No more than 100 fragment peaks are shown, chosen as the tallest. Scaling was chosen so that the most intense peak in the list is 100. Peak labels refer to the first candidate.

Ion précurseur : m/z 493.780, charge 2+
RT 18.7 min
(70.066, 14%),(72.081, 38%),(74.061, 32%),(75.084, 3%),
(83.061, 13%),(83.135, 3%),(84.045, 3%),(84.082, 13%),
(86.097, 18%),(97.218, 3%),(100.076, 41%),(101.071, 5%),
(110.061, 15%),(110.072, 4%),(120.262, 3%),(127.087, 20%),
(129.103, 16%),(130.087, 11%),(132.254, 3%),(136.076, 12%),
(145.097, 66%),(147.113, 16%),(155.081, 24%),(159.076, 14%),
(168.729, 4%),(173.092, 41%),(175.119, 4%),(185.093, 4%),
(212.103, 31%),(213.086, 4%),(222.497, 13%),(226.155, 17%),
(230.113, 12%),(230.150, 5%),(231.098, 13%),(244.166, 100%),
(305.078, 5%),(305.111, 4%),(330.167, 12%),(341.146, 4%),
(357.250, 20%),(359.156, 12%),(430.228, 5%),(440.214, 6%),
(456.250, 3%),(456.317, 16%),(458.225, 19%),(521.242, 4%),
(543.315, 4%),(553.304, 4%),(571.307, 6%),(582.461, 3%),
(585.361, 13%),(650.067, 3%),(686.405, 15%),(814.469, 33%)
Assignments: {"244.166": "y2", "145.097": "a2", "173.092": "b2", "72.081": "Imm-V", "814.469": "y8", "74.061": "Imm-T", "212.103": "b3-H2O", "155.081": "b2-H2O", "357.250": "y3", "86.097": "Imm-L/I", "226.155": "y2-H2O", "456.317": "y4", "147.113": "y1", "129.103": "y1-H2O", "686.405": "y6", "159.076": "internal-TG", "70.066": "Imm-P", "84.082": "Imm-K-NH3", "585.361": "y5", "231.098": "internal-TE", "359.156": "internal-GATE", "330.167": "internal-TEV", "230.113": "b3", "130.087": "y1-NH3", "213.086": "internal-TE-H2O", "84.045": "Imm-E-H2O"}
Peptide call: ATGATEVLPK
Confidence: 0.99
Other possibilities: n/a
Elemental formula: C43H75N11O15 | Explained intensity: 73% | Cleavages seen: 8 of 9 | Source protein: Large ribosomal subunit protein uL4 C-terminal domain-containing protein (SMACR_02606, A0A8S9A057) | Organism: Sordaria macrospora | Order not fixed by the main ion series: A1-T2

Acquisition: Sample organism: Sordaria macrospora. Conditions of this sample: genotype: wild type; medium: SWG medium. Protease used: trypsin. Instrument: Q Exactive HF; fragmentation: HCD.